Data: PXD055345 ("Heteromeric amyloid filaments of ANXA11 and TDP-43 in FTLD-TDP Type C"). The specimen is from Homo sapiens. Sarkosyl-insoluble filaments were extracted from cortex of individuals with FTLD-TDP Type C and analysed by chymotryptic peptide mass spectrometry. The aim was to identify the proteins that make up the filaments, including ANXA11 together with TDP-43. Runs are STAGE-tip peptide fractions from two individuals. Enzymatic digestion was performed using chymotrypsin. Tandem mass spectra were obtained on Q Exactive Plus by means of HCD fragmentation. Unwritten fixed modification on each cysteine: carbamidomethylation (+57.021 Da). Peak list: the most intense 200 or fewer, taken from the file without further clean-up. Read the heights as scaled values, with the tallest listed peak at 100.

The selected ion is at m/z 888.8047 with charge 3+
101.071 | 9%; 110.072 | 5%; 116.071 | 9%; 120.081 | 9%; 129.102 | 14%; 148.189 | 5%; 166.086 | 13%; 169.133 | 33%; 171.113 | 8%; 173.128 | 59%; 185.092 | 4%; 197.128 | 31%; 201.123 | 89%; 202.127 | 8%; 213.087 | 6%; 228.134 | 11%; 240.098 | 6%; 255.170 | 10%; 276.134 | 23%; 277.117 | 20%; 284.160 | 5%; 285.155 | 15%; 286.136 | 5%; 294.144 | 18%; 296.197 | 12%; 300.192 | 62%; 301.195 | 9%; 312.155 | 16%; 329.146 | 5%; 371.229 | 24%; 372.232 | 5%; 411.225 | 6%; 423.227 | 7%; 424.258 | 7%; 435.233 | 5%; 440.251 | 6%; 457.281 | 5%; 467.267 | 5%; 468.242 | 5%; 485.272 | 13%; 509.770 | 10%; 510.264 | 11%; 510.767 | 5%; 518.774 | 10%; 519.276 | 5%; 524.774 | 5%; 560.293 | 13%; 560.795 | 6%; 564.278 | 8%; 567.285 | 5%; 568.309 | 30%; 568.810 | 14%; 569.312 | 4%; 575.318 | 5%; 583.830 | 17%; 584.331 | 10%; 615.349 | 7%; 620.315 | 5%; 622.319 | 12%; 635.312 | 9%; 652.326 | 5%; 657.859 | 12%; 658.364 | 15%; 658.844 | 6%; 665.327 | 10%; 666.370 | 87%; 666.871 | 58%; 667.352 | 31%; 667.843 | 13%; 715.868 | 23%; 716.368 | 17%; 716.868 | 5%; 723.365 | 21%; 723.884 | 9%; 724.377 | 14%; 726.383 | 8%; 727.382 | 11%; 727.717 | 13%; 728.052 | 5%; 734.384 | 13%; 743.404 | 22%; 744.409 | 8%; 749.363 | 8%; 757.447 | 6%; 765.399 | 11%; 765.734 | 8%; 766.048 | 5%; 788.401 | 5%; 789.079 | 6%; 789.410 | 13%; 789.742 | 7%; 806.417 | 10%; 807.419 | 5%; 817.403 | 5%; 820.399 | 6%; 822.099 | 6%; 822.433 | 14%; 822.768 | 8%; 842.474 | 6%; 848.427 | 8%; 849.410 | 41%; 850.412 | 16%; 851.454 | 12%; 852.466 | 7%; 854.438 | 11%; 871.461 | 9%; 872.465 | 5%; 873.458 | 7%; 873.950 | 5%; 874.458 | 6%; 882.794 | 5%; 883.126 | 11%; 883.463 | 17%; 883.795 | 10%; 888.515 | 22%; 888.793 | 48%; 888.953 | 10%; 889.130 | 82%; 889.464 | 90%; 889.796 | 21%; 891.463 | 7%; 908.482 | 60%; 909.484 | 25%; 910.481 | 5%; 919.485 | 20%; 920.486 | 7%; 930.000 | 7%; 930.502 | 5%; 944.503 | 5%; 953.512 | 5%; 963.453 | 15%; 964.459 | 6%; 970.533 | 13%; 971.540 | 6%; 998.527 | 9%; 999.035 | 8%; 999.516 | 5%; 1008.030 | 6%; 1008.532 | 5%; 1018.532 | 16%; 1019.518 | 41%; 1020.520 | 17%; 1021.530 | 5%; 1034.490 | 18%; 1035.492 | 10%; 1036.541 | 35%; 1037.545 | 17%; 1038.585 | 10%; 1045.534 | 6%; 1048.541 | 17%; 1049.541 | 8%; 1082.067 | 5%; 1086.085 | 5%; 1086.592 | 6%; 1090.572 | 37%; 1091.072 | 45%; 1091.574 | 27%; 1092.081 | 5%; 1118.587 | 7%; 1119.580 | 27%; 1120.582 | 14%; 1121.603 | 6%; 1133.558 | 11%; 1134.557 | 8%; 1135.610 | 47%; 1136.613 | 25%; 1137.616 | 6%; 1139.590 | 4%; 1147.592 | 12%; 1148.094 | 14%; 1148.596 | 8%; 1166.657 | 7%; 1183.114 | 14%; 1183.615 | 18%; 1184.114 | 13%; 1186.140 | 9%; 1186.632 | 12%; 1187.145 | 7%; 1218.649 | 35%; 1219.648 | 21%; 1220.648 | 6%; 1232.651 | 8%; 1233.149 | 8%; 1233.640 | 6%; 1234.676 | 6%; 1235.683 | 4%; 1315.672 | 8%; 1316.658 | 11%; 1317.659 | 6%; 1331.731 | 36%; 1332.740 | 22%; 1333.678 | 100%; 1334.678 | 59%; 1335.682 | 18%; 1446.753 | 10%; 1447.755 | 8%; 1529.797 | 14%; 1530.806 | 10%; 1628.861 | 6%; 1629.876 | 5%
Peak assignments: 166.086: y1 +F, 294.144: y2 +Q, 622.319: y5 +KAE, 723.365: y6 +T, 851.454: y7 +K, 908.482: y8 +G, 1036.541: y9 +Q, 518.774: y9(2+), 1135.610: y10 +V, 568.309: y10(2+), 1234.676: y11 +V, 1331.731: y12 +P, 666.370: y12(2+), 1446.753: y13 +D, 723.884: y13(2+), 873.458: y16(2+) +EAV, 930.000: y17(2+) +L, 998.527: y18(2+) +H, 1090.572: y20(2+) +PS, 1147.592: y21(2+) +N, 1183.114: y22(2+) +A, 789.079: y22(3+), 1232.651: y23(2+) +V, 822.099: y23(3+), 201.123: b2 +SL, 300.192: b3 +V, 371.229: b4 +A, 485.272: b5 +N, 806.417: b8 +PSH, 1048.541: b10 +LE, 524.774: b10(2+), 1119.580: b11 +A, 560.293: b11(2+), 1218.649: b12 +V, 1333.678: b13 +D, 715.868: b14(2+) +P, 1529.797: b15 +V, 765.399: b15(2+), 1628.861: b16 +V, 1086.085: b21(2+), 1121.603: b22(2+) +A, 1186.140: b23(2+) +E, 276.134: y2-H2O, 277.117: y2-NH3, 891.463: y8-NH3, 1018.532: y9-H2O, 1019.518: y9-NH3, 509.770: y9-H2O(2+), 510.264: y9-NH3(2+), 1118.587: y10-NH3, 657.859: y12-NH3(2+), 1082.067: y20-NH3(2+), 468.242: b5-NH3, 652.326: b7-NH3, 788.401: b8-H2O, 1315.672: b13-H2O, 1316.658: b13-NH3, 173.128: a2, 882.794: precursor-H2O(3+), 883.126: precursor-NH3(3+), 169.133: PV-CO internal, 171.113: VA internal, 185.092: PS internal, 197.128: PV internal, 213.087: DP internal, 228.134: VQ internal, 285.155: VAN internal, 296.197: PVV internal, 312.155: VDP internal, 329.146: AEQ internal, 411.225: VDPV internal, 424.258: PVVQ internal, 435.233: PSHL internal, 564.278: PSHLE internal, 635.312: PSHLEA internal, 101.071: Q immonium, 110.072: H immonium, 120.081: F immonium, 202.127: b2+i, 301.195: b3+i, 372.232: b4+i, 510.767: y9-NH3(2+)+i, 519.276: y9(2+)+i, 560.795: b11(2+)+i, 568.810: y10(2+)+i, 569.312: y10(2+)+2i, 658.364: y12-NH3(2+)+i, 666.871: y12(2+)+i, 716.368: b14(2+)+i, 716.868: b14(2+)+2i, 789.410: y22(3+)+i, 789.742: y22(3+)+2i, 807.419: b8+i, 822.433: y23(3+)+i, 822.768: y23(3+)+2i, 883.463: precursor-NH3(3+)+i, 883.795: precursor-NH3(3+)+2i, 909.484: y8+i, 910.481: y8+2i, 930.502: y17(2+)+i, 999.035: y18(2+)+i, 1020.520: y9-NH3+i, 1021.530: y9-NH3+2i, 1037.545: y9+i, 1049.541: b10+i, 1086.592: b21(2+)+i, 1091.072: y20(2+)+i, 1091.574: y20(2+)+2i, 1092.081: y20(2+)+3i, 1120.582: b11+i, 1136.613: y10+i, 1137.616: y10+2i, 1148.094: y21(2+)+i, 1148.596: y21(2+)+2i, 1183.615: y22(2+)+i, 1184.114: y22(2+)+2i, 1186.632: b23(2+)+i, 1219.648: b12+i, 1220.648: b12+2i, 1233.149: y23(2+)+i, 1235.683: y11+i, 1317.659: b13-NH3+i, 1332.740: y12+i, 1334.678: b13+i, 1335.682: b13+2i, 1447.755: y13+i, 1530.806: b15+i, 1629.876: b16+i
Proposed peptide: SLVANPSHLEAVDPVVQGKTKAEQF (near certain)
Modifications: none | Elemental formula: C118H190N32O38 | Error: +0.1 ppm | Matched intensity: 71% | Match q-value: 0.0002 | Protein match: 2-oxoglutarate dehydrogenase-like, mitochondrial (OGDHL, Q9ULD0) | Species: Homo sapiens | Order not shown by the fragments: S1-L2, P6-S7